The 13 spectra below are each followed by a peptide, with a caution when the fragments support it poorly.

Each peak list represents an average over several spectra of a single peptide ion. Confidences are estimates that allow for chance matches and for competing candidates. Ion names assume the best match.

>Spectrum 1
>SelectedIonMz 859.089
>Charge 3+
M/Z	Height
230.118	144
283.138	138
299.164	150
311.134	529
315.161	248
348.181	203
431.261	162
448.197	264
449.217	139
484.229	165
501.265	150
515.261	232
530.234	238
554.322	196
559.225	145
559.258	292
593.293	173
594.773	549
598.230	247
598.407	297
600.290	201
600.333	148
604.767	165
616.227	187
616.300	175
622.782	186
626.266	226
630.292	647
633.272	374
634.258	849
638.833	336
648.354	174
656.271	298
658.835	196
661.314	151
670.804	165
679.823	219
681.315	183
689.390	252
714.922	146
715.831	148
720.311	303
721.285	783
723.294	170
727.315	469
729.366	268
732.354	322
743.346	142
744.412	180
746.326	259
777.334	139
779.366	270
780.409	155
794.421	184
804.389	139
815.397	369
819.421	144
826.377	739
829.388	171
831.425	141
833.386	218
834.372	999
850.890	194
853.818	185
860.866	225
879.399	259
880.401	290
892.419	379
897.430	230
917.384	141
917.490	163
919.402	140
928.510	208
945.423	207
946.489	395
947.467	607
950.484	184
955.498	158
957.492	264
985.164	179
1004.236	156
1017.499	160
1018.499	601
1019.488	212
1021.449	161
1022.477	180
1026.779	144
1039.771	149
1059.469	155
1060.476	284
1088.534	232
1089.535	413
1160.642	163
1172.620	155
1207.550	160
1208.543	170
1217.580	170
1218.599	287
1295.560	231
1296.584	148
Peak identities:
448.197  y4
634.258  y6
721.285  y7
834.372  y8
947.467  y9
1018.499  y10
1089.535  y11
1217.580  y12
658.835  y13²⁺
315.161  b3
656.271  b6
727.315  b7
826.377  b8
897.430  b9
1060.476  b10
559.225  y5-H2O
600.290  y12-H2O²⁺
879.399  b9-H2O
880.401  b9-NH3
299.164  int AVQ
1019.488  y10 13C
Peptide: SINPDEAVAYGAAVQAAILSGEGN(+0.98)EK - 0.99

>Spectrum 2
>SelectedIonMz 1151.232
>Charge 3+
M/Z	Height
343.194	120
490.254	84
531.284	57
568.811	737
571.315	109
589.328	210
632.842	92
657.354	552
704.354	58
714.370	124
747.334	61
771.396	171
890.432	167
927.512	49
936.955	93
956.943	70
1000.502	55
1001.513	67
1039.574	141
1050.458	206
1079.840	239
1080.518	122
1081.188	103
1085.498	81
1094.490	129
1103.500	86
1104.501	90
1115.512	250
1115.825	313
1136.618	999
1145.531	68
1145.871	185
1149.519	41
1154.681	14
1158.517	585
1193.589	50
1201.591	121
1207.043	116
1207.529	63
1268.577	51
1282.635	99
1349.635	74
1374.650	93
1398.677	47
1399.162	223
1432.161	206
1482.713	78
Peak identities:
657.354  y7
1039.574  y11
1136.618  y12
568.811  y12²⁺
632.842  y13²⁺
714.370  y14²⁺
771.396  y15²⁺
1000.502  y19²⁺
1201.591  y23²⁺
1374.650  y25²⁺
1432.161  y26²⁺
1079.840  y29³⁺
343.194  b3
490.254  b4
589.328  b5
704.354  b6
890.432  b7
1050.458  b8
1094.490  b18²⁺
1158.517  b19²⁺
1207.043  b20²⁺
571.315  b5-H2O
1085.498  b18-H2O²⁺
1149.519  b19-H2O²⁺
1145.531  precursor-NH3³⁺
531.284  int PTGFK
1145.871  precursor-NH3³⁺ 13C
1207.529  b20²⁺ 13C
Peptide: TIQFVDWC(+57.02)PTGFKC(+57.02)GINYQPPSVVPGGDLAK - 0.90

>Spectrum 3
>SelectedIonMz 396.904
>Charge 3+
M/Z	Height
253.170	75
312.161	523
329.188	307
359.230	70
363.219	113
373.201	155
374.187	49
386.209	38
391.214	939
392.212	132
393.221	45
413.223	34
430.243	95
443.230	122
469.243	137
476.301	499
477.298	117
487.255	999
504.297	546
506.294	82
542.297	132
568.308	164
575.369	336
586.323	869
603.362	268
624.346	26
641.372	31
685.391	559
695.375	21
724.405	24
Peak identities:
329.188  y3
487.255  y5
586.323  y6
685.391  y7
391.214  b3
504.297  b4
603.362  b5
312.161  y3-NH3
469.243  y5-H2O
568.308  y6-H2O
373.201  b3-H2O
374.187  b3-NH3
363.219  a3
476.301  a4
575.369  a5
392.212  b3 13C
393.221  b3 13C2
477.298  a4 13C
Peptide: RPHIVVGTPGR - 0.99

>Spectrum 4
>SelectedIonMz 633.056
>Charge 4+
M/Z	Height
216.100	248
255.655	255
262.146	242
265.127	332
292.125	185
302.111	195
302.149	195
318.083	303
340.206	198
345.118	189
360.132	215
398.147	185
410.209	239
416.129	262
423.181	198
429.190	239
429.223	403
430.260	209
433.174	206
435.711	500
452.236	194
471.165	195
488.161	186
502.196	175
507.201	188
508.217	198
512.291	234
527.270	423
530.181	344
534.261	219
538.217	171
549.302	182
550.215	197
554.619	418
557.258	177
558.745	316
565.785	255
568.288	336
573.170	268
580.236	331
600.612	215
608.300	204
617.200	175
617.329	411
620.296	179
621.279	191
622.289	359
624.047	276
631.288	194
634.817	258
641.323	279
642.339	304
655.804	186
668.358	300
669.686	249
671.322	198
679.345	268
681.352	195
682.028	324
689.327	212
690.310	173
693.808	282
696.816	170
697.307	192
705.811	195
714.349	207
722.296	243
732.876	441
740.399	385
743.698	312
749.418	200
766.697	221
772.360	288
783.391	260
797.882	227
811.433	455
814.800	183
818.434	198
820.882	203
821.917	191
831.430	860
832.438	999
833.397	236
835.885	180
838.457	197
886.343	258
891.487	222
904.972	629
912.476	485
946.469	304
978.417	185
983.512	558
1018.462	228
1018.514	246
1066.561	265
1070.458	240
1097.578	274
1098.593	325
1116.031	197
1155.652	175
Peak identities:
262.146  y2
512.291  y4
641.323  y5
740.399  y6
811.433  y7
912.476  y8
983.512  y9
617.329  y11²⁺
831.430  y15²⁺
554.619  y15³⁺
904.972  y16²⁺
216.100  b2
946.469  y17-H2O²⁺
488.161  b5-NH3
679.345  int PTVMHI
Peptide: SQSSN(+0.98)DTFPTVMHIATAVEIHSR - 0.85; or SQ(+0.98)SSNDTFPTVMHIATAVEIHSR - 0.15
Positional isomers that this scan does not fully resolve.

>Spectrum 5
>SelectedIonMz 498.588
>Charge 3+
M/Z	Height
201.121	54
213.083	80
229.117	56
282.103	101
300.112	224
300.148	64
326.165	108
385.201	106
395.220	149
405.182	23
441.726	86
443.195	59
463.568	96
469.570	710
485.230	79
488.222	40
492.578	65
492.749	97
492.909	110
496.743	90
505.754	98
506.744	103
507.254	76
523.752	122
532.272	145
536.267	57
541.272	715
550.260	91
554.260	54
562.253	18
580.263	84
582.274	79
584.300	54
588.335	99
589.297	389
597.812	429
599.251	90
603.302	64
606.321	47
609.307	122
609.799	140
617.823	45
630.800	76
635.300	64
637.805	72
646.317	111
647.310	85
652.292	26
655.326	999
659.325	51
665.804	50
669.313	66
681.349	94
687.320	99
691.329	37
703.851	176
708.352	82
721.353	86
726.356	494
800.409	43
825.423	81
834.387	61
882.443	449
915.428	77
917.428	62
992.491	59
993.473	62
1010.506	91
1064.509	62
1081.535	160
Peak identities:
395.220  y3
589.297  y5
726.356  y6
825.423  y7
882.443  y8
441.726  y8²⁺
1010.506  y9
505.754  y9²⁺
1081.535  y10
541.272  y10²⁺
597.812  y11²⁺
655.326  y12²⁺
703.851  y13²⁺
469.570  y13³⁺
300.112  b3
669.313  b7
550.260  b11²⁺
708.352  y6-H2O
992.491  y9-H2O
993.473  y9-NH3
496.743  y9-H2O²⁺
1064.509  y10-NH3
646.317  y12-H2O²⁺
282.103  b3-H2O
665.804  b13-NH3²⁺
492.578  precursor-H2O³⁺
492.909  precursor-NH3³⁺
201.121  int DI-CO
213.083  int PD
229.117  int DI
300.148  int DIA
326.165  int PDI
443.195  int GHFT
582.274  int PDIAQG
Peptide: SPDIAQGVHGHFTK - 0.99

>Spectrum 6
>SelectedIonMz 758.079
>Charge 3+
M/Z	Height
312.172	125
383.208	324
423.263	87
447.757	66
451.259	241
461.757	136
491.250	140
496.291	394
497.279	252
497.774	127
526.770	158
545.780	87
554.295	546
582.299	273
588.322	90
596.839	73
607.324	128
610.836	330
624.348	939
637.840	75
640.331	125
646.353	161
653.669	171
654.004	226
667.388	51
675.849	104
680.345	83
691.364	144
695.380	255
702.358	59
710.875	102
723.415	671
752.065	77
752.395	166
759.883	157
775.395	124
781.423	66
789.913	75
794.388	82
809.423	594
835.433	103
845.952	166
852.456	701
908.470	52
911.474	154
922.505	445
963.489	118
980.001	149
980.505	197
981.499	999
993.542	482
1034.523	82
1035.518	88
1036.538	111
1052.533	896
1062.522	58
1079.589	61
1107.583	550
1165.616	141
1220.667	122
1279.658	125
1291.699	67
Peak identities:
312.172  y2
383.208  y3
496.291  y4
624.348  y5
723.415  y6
852.456  y7
981.499  y8
491.250  y8²⁺
1052.533  y9
526.770  y9²⁺
1165.616  y10
1279.658  y11
640.331  y11²⁺
675.849  y12²⁺
845.952  y15²⁺
911.474  y16²⁺
980.001  y17²⁺
653.669  y17³⁺
1036.538  y18²⁺
691.364  y18³⁺
451.259  b4
582.299  b5
695.380  b6
809.423  b7
922.505  b8
461.757  b8²⁺
993.542  b9
497.279  b9²⁺
1107.583  b10
554.295  b10²⁺
1220.667  b11
610.836  b11²⁺
1291.699  b12
646.353  b12²⁺
710.875  b13²⁺
775.395  b14²⁺
607.324  y5-NH3
835.433  y7-NH3
963.489  y8-H2O
1034.523  y9-H2O
545.780  b10-NH3²⁺
637.840  b12-NH3²⁺
702.358  b13-NH3²⁺
423.263  a4
667.388  a6
781.423  a7
1079.589  a10
752.065  precursor-H2O³⁺
752.395  precursor-NH3³⁺
497.774  b9²⁺ 13C
654.004  y17³⁺ 13C
980.505  y17²⁺ 13C
1035.518  y9-H2O 13C
Peptide: SILHMLNLANLAEEVQIAHR - 0.99
Species: Zea mays

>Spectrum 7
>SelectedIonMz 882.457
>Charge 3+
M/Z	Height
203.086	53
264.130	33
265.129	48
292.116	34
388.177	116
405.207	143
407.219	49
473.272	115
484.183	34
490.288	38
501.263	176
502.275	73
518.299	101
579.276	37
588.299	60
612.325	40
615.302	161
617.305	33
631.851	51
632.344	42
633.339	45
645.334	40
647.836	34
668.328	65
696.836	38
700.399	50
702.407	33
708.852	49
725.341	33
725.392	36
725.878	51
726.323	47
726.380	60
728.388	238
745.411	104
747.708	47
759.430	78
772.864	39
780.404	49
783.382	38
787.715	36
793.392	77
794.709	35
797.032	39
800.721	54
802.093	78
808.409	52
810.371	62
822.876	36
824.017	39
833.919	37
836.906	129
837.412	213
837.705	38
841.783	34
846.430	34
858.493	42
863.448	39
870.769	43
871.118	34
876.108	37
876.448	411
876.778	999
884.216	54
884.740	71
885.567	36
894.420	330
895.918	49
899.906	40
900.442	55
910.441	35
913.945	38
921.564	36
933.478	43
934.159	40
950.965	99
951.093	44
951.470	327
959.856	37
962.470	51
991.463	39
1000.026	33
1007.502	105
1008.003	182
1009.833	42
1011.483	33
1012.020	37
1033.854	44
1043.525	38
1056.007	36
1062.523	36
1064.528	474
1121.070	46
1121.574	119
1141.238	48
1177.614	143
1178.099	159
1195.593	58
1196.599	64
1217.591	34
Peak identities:
759.430  y7
933.478  y9
1195.593  y11
647.836  y12²⁺
793.392  y15²⁺
836.906  y16²⁺
894.420  y17²⁺
950.965  y18²⁺
1007.502  y19²⁺
1064.528  y20²⁺
1121.070  y21²⁺
747.708  y21³⁺
1177.614  y22²⁺
405.207  b3
518.299  b4
632.344  b5
745.411  b6
858.493  b7
725.878  b13²⁺
783.382  b14²⁺
900.442  b16²⁺
1062.523  y10-H2O
1056.007  y20-NH3²⁺
388.177  b3-NH3
501.263  b4-NH3
615.302  b5-NH3
728.388  b6-NH3
1043.525  b9-NH3
1196.599  b11-H2O
264.130  a2
876.448  precursor-H2O³⁺
876.778  precursor-NH3³⁺
502.275  b4-NH3 13C
726.380  b13²⁺ 13C
837.412  y16²⁺ 13C
1008.003  y19²⁺ 13C
1121.574  y21²⁺ 13C
1178.099  y22²⁺ 13C
Peptide: QYLINLIDSPGHVDFSSEVTAALR - 0.99

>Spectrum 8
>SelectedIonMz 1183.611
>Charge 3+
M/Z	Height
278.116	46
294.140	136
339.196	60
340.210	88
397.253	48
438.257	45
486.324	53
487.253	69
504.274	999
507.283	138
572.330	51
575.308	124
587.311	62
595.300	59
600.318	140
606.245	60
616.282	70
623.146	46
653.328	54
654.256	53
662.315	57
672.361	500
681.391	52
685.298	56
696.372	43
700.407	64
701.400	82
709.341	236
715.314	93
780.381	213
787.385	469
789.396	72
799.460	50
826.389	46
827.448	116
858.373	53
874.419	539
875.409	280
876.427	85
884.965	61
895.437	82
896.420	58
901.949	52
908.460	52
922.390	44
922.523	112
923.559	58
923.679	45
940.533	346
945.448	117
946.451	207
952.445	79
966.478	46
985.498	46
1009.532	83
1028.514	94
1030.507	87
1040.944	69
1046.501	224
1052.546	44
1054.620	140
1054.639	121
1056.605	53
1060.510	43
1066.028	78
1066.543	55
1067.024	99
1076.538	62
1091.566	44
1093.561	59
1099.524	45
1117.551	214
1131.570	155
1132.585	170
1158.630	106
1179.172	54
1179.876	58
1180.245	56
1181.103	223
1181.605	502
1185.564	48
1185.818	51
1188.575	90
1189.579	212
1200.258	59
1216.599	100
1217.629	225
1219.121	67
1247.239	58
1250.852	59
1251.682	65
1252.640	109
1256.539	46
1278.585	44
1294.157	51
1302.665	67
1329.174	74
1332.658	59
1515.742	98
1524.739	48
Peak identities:
294.140  y2
504.274  y4
575.308  y5
672.361  y6
787.385  y7
874.419  y8
945.448  y9
1046.501  y10
1117.551  y11
1188.575  y12
600.318  b6
827.448  b8
940.533  b9
1099.524  y11-H2O
681.391  b7-H2O
922.523  b9-H2O
1251.682  b12-H2O
1252.640  b12-NH3
572.330  a6
799.460  a8
339.196  int PLQ
507.283  int PAPLQ
875.409  y8 13C
Peptide: STVAQLVQILSEANALEYSMLVAATASDPAPLQF - 0.90
Species: Zea mays

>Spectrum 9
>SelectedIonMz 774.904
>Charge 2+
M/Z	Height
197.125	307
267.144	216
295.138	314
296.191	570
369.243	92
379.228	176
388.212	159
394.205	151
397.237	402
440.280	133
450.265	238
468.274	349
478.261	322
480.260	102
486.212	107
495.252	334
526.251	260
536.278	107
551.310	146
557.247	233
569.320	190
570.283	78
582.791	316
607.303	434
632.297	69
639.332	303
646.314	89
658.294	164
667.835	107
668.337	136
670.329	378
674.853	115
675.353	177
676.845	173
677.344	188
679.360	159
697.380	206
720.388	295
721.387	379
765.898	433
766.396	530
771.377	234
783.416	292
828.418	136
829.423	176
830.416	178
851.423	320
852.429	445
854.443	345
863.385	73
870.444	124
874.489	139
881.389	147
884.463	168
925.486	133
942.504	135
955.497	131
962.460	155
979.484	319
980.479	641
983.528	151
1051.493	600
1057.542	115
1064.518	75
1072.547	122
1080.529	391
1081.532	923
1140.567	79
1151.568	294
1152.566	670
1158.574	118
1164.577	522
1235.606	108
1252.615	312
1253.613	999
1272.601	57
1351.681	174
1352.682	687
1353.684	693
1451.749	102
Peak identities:
478.261  y4
607.303  y5
720.388  y6
851.423  y7
980.479  y8
1081.532  y9
1152.566  y10
1253.613  y11
1352.682  y12
676.845  y12²⁺
1451.749  y13
197.125  b2
296.191  b3
397.237  b4
468.274  b5
569.320  b6
829.423  b8
942.504  b9
1158.574  b11
962.460  y8-H2O
1064.518  y9-NH3
1235.606  y11-H2O
667.835  y12-H2O²⁺
668.337  y12-NH3²⁺
379.228  b4-H2O
450.265  b5-H2O
551.310  b6-H2O
925.486  b9-NH3
1140.567  b11-H2O
1272.601  b12-NH3
440.280  a5
765.898  precursor-H2O²⁺
766.396  precursor-NH3²⁺
677.344  y12²⁺ 13C
830.416  b8 13C
1353.684  y12 13C
Peptide: PVVTATQ(+0.98)MLESMIK - 0.99

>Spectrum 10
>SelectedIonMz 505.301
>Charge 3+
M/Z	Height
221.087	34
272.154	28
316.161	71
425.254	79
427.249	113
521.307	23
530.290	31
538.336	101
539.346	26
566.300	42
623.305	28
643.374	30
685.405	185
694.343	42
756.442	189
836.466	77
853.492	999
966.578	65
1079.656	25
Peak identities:
425.254  y3
538.336  y4
685.405  y5
756.442  y6
853.492  y7
427.249  y7²⁺
966.578  y8
1079.656  y9
272.154  b3
521.307  y4-NH3
836.466  y7-NH3
530.290  b5-H2O
643.374  b6-H2O
221.087  int GY
316.161  int PAF
566.300  int PAFIH
539.346  y4 13C
Peptide: TLGYLIPAFIHLR - 0.99

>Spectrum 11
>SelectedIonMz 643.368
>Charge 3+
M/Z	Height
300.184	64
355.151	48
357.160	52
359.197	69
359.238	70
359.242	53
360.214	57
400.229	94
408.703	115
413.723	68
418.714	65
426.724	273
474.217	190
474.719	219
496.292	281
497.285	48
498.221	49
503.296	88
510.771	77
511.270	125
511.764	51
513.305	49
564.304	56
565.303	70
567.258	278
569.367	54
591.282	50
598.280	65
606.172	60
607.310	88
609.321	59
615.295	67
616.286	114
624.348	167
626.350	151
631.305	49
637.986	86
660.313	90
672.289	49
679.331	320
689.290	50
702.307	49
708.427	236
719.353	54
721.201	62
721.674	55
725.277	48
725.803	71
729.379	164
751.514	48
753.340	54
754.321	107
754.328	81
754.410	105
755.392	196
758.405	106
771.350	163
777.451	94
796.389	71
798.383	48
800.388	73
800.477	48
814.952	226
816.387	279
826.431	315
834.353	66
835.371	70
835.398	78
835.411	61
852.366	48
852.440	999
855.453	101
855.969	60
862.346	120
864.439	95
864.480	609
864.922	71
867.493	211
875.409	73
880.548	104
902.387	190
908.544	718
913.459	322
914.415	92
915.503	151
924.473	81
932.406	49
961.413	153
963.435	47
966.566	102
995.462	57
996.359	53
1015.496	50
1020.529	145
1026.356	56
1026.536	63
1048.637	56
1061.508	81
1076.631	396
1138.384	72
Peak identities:
359.238  y3
496.292  y4
624.348  y5
755.392  y6
852.440  y7
426.724  y7²⁺
1020.529  y9
510.771  y9²⁺
758.405  y13²⁺
814.952  y14²⁺
864.480  y15²⁺
300.184  b3
569.367  b5
908.544  b8
503.296  b9²⁺
1076.631  b10
835.411  y7-NH3
855.969  y15-NH3²⁺
880.548  a8
1048.637  a10
357.160  int PMQ
Peptide: SIVLRPLEPAPMQHLAR - 0.99

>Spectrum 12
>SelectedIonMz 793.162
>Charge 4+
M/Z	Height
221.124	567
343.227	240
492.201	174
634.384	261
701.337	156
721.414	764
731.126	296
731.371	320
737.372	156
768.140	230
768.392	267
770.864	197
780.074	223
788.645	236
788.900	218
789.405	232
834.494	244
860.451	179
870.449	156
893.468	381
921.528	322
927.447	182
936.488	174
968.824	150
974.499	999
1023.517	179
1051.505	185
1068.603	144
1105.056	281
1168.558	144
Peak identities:
343.227  y3
634.384  y5
721.414  y6
834.494  y7
921.528  y8
1068.603  y9
1105.056  y19²⁺
860.451  y22³⁺
893.468  y23³⁺
974.499  y25³⁺
731.126  y25⁴⁺
1023.517  y26³⁺
492.201  b4
1051.505  b18²⁺
701.337  b18³⁺
1168.558  b20²⁺
221.124  a2
788.645  precursor-H2O⁴⁺
788.900  precursor-NH3⁴⁺
731.371  y25⁴⁺ 13C
Peptide: TFN(+0.98)QVEIKPEMIGHYLAEFSISYKPVK - 0.65; or TFNQ(+0.98)VEIKPEMIGHYLAEFSISYKPVK - 0.25
Positional isomers that this scan does not fully resolve.

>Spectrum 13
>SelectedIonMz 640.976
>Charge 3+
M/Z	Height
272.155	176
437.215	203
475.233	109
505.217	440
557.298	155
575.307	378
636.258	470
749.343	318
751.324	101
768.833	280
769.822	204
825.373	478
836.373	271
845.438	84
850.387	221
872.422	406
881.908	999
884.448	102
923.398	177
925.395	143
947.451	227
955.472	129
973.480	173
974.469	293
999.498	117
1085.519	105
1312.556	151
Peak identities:
505.217  y4
636.258  y5
749.343  y6
836.373  y7
923.398  y8
1312.556  y11
768.833  y13²⁺
825.373  y14²⁺
881.908  y15²⁺
272.155  b3
884.448  b8
1085.519  b10
Peptide: SALISHFQNSSLMNEDK - 0.99

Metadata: organism=Zea mays. Acquired with CID fragmentation.